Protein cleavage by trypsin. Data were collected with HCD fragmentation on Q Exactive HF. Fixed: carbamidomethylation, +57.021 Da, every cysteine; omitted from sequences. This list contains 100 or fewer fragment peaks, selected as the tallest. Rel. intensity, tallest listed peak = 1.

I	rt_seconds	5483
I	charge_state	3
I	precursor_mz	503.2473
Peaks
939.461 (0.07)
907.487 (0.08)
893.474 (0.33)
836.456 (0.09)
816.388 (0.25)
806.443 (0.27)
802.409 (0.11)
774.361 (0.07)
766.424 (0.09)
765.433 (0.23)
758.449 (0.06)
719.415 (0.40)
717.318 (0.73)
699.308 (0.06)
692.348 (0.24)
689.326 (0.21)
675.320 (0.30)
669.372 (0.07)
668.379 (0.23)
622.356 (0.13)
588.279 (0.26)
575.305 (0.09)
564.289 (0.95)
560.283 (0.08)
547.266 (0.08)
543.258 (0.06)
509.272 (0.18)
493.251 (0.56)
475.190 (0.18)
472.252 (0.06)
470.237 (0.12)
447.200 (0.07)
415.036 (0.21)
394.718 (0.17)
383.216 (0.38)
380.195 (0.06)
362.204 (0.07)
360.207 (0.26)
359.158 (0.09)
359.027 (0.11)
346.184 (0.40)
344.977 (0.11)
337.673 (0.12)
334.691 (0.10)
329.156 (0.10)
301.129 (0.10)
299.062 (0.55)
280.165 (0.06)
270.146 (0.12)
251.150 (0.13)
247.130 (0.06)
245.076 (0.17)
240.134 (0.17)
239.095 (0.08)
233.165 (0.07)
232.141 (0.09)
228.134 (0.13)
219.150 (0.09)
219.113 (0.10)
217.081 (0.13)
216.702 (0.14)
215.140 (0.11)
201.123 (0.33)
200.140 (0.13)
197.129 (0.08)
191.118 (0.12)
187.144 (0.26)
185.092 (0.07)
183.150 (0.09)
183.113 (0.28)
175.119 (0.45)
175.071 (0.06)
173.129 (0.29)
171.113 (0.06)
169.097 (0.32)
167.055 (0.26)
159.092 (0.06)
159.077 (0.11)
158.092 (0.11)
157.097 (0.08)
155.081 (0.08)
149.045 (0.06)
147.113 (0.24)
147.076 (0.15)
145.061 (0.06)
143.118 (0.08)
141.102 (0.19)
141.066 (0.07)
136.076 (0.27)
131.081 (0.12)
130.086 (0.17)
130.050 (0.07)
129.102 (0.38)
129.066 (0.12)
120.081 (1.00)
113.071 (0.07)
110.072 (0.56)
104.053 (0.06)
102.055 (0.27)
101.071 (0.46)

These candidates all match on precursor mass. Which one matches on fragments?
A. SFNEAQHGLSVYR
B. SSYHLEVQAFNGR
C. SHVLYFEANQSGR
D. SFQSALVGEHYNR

B fits best. Series b and y, matched ions: 1 for A, 12 for B, 2 for C and 1 for D.

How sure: 0.99
Ions assigned: y(1) +R = 175.119, y(2) +G = 232.141, y(3) +N = 346.184, y(4) +F = 493.251, y(4)++ = 247.130, y(5) +A = 564.289, y(6) +Q = 692.348, b(2) +SS = 175.071, b(4) +YH = 475.190, b(5) +L = 588.279, b(6) +E = 717.318, b(7) +V = 816.388, y(1)-NH3 = 158.092, y(3)-NH3 = 329.156, y(5)-NH3 = 547.266, y(6)-NH3 = 675.320, b(6)-H2O = 699.308, a(2) = 147.076, a(4) = 447.200, a(5) = 560.283, a(6) = 689.326, internal HLE = 380.195, internal YHLE = 543.258, imm Q = 101.071, imm E = 102.055, imm H = 110.072, imm F = 120.081, imm Y = 136.076